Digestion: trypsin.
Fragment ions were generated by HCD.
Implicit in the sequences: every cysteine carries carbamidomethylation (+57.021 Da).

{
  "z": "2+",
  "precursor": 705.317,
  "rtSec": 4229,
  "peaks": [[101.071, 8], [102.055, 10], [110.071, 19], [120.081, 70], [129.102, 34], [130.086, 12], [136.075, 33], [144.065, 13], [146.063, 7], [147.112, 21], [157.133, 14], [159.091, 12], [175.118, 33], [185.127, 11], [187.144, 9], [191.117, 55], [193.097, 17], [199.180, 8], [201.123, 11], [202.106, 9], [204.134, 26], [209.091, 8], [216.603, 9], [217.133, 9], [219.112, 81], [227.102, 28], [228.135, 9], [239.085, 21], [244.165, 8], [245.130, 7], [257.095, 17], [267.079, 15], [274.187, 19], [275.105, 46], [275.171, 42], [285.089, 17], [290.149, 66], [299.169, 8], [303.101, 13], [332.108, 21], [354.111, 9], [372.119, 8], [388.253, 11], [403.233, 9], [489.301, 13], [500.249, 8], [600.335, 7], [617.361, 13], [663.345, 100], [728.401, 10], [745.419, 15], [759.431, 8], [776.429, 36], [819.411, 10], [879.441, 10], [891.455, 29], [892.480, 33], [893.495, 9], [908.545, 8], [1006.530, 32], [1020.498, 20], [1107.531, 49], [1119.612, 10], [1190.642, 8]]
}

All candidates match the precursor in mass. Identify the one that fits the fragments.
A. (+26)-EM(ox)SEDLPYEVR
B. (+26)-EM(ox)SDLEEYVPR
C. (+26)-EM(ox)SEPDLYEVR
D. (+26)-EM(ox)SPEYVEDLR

(+26)-EM(ox)SEDLPYEVR, labeled A. Looking at matched b and y ions, we get 9 for A, 5 for B, 7 for C and 5 for D.

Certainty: probable, 85%
Matched peaks:
175.118	y1
274.187	y2
403.233	y3
663.345	y5
776.429	y6
891.455	y7
1020.498	y8
1107.531	y9
303.101	b2
285.089	b2-H2O
372.119	b3-H2O
275.105	a2
332.108	internal SED
102.055	imm(E)
136.075	imm(Y)